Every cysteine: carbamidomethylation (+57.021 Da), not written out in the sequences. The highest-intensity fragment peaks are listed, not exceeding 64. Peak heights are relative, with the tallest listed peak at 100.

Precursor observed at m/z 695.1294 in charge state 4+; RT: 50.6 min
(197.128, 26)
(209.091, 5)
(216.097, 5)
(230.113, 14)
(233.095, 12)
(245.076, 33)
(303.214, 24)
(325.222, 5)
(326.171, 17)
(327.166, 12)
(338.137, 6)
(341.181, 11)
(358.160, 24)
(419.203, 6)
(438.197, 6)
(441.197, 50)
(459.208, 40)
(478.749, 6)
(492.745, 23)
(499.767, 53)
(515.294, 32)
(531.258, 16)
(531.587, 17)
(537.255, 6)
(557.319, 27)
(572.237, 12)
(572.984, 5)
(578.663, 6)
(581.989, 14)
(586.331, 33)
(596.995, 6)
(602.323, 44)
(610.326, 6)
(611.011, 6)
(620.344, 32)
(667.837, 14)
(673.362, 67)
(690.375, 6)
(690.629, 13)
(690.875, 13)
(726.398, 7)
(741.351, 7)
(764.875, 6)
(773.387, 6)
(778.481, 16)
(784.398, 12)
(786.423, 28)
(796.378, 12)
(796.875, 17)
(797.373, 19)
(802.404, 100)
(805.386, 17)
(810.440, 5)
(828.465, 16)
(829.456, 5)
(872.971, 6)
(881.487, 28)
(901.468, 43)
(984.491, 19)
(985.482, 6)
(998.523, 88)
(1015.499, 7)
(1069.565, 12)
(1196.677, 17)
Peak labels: y2 (303.21) | y4 (515.29) | y5 (602.32) | y6 (673.36) | y7 (802.40) | y8 (901.47) | y9 (998.52) | y9++ (499.77) | y10 (1069.57) | y14++ (726.40) | b6++ (341.18) | y7-H2O (784.40) | b2-H2O (209.09) | b4-H2O (438.20) | b9-H2O (984.49) | b9-NH3 (985.48) | b9-H2O++ (492.75) | b15-H2O++ (810.44) | b17-H2O++ (881.49) | precursor-H2O++++ (690.63) | precursor-NH3++++ (690.88) | int(PV) (197.13) | int(TQ) (230.11) | int(PVK) (325.22) | int(PVE) (326.17) | int(PTQ) (327.17) | int(PSPH) (419.20)
Assignment: EPTQKPSPHPVKPLTAAPVEASPDRK, 90%
PTMs: none
Elemental formula: C123H201N35O38
Mass error: +0.5 ppm
Cleavages seen: 10 of 25
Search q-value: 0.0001
Protein: Rab11 family-interacting protein 5 (Rab11fip5, Q8R361)
Position in protein: 509-534
Taxon: Mus musculus
Neutral mass: 2776.488 Da

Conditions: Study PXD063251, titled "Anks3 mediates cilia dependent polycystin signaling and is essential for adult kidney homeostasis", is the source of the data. In terms of species, the sample is from Mus musculus. Sample details: strain: Pkd1 flox/flox; Pax8rtTA; TetOCre; material: primary kidney cell culture; extract: anti-Anks3 immunoprecipitate, 75 kDa gel band. Protein digestion was performed with trypsin. Instrument | Q Exactive Plus.